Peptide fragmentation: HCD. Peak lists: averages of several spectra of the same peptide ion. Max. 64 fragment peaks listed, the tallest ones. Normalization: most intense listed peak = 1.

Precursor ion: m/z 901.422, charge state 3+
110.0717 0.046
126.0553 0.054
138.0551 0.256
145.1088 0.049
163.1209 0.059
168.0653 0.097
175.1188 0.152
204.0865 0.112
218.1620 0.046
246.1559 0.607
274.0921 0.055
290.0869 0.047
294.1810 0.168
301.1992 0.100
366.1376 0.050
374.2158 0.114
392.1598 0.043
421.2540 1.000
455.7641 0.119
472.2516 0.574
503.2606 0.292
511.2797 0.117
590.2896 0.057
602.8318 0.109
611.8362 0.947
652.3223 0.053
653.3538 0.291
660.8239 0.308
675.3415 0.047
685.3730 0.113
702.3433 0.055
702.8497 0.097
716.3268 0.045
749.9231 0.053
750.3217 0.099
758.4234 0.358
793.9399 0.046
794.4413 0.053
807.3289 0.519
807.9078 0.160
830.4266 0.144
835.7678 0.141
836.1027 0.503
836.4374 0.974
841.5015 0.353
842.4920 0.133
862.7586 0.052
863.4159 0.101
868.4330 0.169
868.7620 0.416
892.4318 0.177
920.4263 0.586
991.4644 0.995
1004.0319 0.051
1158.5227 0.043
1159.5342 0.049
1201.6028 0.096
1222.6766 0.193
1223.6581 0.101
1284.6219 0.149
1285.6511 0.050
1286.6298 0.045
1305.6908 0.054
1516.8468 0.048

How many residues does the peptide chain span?
The peptide is 21 residues long.

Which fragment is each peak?
175.1188 is y1, 472.2516 is y4, 841.5015 is y6, 421.2540 is y6^2, 660.8239 is y10^2, 246.1559 is b1, 374.2158 is b2, 503.2606 is b3, 590.2896 is b4, 750.3217 is b5, 920.4263 is b7, 991.4644 is b8, 1201.6028 is b10, 455.7641 is y7-H3PO4^2, 1222.6766 is y10-H3PO4, 611.8362 is y10-H3PO4^2, 702.3433 is y11-H3PO4^2, 218.1620 is a1, 892.4318 is a7, 868.7620 is precursor-H3PO4^3, 392.1598 is PLT[+79.9663] internal, 145.1088 is intact tag, 842.4920 is y6+i

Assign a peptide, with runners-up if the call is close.
[+144.1021]-TQESC[+57.0215]GIAPLT[+79.9663]PSQS[+79.9663]PK[+144.1021]PEAR - 90%; else [+144.1021]-TQESC[+57.0215]GIAPLT[+79.9663]PS[+79.9663]QSPK[+144.1021]PEAR - 10%
The fragments leave the site open.

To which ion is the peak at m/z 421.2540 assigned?
m/z 421.2540: y6^2, the last 6 residues (PKPEAR), charge 2+.

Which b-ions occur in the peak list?
b1, b2, b3, b4, b5, b7, b8 and b10.

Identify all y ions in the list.
y1, y4, y6 and y10.

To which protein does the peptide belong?
Heat shock 70 kDa protein 12B (Hspa12b, Q9CZJ2), residues 32 to 52.